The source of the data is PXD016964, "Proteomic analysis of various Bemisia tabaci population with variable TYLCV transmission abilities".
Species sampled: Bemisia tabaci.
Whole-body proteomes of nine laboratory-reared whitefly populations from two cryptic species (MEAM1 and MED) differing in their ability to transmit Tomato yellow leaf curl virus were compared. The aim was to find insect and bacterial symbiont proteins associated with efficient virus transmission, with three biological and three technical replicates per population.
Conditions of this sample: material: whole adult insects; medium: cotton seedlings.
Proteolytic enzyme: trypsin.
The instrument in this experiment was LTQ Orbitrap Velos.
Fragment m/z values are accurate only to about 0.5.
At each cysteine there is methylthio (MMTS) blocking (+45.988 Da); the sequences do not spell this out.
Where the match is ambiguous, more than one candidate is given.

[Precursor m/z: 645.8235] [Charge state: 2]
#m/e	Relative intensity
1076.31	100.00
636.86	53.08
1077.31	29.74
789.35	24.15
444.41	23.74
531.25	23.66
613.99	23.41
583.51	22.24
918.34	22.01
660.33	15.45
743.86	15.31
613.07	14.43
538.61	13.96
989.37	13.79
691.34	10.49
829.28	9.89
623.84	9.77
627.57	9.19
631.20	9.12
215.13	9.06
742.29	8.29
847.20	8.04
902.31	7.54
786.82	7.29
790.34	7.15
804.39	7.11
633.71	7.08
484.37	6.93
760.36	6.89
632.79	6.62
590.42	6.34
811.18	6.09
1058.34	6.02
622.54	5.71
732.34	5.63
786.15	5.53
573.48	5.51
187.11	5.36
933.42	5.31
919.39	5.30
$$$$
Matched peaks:
| m/z | ion |
|---|---|
| 531.25 | y5 |
| 660.33 | y6 |
| 789.35 | y7 |
| 918.34 | y8 |
| 989.37 | y9 |
| 1076.31 | y10 |
| 538.61 | y10^2 |
| 215.13 | b2 |
| 631.20 | b6 |
| 760.36 | b7 |
| 847.20 | b8 |
| 1058.34 | y10-18 |
| 742.29 | b7-18 |
| 829.28 | b8-18 |
| 187.11 | a2 |
| 732.34 | a7 |
| 636.86 | precursor-18^2 |
| 790.34 | y7+i |
| 919.39 | y8+i |
| 1077.31 | y10+i |
Putative IDs:
  TISAEEESPLSK	99%
Mods: none
Molecular formula: C54H91N13O23
Calculated mass: 1289.6351 Da
Bonds covered: 7 of 11
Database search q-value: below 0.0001
Neutral mass: 1289.632 Da
Order not fixed by the main ion series: T1-I2, P9-K12